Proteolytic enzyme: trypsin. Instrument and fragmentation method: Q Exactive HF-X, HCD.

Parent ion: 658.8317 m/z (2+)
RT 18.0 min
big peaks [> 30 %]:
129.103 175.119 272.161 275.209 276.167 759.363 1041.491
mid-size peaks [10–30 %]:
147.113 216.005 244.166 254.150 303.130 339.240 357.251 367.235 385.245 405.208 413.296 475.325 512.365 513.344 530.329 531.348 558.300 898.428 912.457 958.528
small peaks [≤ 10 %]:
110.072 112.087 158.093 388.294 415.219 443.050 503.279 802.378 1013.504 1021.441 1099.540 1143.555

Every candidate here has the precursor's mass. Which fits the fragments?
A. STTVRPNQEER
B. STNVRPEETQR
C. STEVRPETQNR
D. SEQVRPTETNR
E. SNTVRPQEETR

E fits best.

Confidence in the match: 0.99
Annotation: y1 175.12; y2 276.17; y3 405.21; y6 759.36; b3 303.13; b5 558.30; b8 912.46; b9 1041.49; y1-NH3 158.09; a9 1013.50; immonium R-NH3 112.09